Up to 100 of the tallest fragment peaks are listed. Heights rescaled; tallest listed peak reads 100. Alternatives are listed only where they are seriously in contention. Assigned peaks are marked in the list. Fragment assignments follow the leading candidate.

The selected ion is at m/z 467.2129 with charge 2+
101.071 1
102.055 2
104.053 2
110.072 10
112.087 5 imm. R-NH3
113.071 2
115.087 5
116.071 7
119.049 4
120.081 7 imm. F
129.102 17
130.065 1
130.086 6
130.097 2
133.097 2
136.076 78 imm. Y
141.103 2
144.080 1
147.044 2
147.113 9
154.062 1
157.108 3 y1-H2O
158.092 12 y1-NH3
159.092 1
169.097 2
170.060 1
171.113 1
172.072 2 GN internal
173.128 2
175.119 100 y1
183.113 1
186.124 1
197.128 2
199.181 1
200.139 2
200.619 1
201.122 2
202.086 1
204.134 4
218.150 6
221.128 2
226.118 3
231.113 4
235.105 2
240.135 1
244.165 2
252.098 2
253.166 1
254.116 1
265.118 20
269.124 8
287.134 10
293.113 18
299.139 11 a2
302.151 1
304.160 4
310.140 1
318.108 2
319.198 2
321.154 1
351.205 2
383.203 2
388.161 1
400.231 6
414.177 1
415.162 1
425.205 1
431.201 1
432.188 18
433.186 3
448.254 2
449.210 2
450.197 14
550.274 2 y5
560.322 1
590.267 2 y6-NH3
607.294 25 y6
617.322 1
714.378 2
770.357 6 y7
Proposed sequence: YYGGGNFR [95%]
Monoisotopic mass: 932.4141 Da
Explained intensity: 51%
From protein: Ubiquitin-conjugating enzyme E2 2 (NCU07264, Q7S951)
Taxon: Neurospora crassa
Observed mass: 932.411 Da
Residues whose order the peaks leave open: G4-F7

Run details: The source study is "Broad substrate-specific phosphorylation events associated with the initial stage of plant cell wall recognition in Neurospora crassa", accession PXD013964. The sample is from Neurospora crassa. Sample details: strain: FGSC 2489; genotype: wild type; medium: Vogel's salts, pre-grown on 2% sucrose; treatment: glucomannodextrins; dose: 2 mM; time: 2 minute. The digestion used trypsin. Acquisition was done on Q Exactive.